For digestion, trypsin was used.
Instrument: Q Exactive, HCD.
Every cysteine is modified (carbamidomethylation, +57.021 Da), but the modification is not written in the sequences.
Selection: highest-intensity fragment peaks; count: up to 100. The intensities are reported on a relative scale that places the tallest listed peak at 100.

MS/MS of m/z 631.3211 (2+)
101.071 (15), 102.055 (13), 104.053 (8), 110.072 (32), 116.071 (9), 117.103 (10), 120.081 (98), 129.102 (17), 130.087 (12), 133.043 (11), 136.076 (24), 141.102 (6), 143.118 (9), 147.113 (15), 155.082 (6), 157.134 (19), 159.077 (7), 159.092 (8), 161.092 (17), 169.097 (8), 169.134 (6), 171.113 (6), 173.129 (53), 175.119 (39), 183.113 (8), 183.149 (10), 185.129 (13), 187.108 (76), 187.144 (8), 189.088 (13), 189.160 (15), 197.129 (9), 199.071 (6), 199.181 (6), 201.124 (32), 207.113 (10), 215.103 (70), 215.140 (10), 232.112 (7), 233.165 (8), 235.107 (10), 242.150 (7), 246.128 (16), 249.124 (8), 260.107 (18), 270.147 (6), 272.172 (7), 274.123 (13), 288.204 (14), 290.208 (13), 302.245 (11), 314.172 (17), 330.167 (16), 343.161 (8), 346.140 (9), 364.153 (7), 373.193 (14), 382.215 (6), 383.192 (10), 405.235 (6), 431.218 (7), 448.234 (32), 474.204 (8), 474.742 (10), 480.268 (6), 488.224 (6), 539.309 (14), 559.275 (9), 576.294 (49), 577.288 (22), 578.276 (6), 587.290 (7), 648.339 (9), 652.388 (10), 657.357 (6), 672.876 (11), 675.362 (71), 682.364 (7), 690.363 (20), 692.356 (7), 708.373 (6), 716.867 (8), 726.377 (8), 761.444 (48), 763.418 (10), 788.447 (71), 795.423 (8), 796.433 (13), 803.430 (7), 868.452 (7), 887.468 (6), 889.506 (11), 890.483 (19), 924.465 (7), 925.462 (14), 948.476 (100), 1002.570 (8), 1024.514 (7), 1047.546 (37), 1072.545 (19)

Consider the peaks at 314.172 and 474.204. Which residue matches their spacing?
Difference 160.032, in line with cysteine (C) with carbamidomethylation (residue mass 160.031).

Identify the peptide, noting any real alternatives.
DVVCLVQCLR (confidence 99%)

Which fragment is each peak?
* 101.071 = imm Q
* 133.043 = imm C(cam)
* 175.119 = y1
* 187.108 = a2
* 215.103 = b2
* 288.204 = y2
* 314.172 = b3
* 373.193 = int(VCL)
* 448.234 = y3
* 474.204 = b4
* 474.742 = y7^2+
* 576.294 = y4
* 587.290 = b5
* 675.362 = y5
* 788.447 = y6
* 948.476 = y7
* 1047.546 = y8

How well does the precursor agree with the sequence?
We calculate m/z 631.3232, so the error is -3.3 ppm.

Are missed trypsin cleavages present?
No.